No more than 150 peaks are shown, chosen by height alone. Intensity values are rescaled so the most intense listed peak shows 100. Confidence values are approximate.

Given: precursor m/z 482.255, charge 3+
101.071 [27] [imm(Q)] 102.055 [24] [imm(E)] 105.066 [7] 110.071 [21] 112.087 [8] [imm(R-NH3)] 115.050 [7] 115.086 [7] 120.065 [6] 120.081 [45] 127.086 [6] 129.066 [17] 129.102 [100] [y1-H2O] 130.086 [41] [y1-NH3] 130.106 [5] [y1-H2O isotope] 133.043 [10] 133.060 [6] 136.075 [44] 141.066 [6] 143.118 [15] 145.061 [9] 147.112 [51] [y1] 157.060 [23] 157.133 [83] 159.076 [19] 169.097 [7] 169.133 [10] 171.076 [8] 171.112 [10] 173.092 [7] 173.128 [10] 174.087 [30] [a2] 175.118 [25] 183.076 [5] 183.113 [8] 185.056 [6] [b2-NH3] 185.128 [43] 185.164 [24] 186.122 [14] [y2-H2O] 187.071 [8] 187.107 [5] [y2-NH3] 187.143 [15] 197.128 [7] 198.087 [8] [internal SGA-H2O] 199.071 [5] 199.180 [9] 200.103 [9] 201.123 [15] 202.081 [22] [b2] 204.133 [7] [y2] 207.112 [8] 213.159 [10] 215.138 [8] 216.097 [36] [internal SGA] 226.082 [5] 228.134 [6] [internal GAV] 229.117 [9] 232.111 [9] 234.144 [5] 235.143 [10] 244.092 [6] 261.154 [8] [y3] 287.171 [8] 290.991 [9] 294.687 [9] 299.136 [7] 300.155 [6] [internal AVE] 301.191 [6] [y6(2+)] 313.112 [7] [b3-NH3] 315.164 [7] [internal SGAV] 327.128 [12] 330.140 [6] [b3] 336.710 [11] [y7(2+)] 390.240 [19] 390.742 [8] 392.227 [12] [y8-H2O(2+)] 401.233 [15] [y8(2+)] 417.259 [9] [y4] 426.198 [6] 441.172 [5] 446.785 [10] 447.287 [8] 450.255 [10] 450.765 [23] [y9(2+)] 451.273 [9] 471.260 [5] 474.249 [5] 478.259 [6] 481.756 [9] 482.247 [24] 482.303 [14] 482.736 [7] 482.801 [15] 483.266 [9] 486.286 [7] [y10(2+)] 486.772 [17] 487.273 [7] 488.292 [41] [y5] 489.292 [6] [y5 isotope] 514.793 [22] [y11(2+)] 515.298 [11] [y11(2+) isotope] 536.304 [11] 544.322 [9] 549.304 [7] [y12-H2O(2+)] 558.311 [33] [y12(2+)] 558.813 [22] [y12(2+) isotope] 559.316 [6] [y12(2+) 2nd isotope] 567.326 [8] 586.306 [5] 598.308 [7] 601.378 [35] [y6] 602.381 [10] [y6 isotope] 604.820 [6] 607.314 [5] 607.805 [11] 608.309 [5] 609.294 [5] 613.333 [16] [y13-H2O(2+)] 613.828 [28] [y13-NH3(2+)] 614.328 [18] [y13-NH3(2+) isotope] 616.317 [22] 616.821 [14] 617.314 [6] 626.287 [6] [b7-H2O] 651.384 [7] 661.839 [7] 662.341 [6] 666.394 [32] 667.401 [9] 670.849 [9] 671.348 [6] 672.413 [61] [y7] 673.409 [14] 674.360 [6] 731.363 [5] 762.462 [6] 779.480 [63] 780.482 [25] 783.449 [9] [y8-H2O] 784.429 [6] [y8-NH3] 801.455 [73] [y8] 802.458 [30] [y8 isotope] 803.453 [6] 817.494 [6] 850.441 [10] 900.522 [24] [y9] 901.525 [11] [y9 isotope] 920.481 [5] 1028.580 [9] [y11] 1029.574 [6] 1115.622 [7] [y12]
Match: NSQSGAVEALARGGK (99%)
PTMs: none
Elemental formula: C58H101N21O22
Calculated monoisotopic mass: 1443.7430 Da
Bond coverage: 13 of 14
Neutral mass: 1443.743 Da

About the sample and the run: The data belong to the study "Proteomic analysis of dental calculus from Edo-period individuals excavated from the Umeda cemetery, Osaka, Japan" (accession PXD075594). Sample conditions: organism: Homo sapiens; material: dental calculus (archaeological). The digest was prepared with trypsin. MS2 spectra: HCD, acquired on Q Exactive Plus.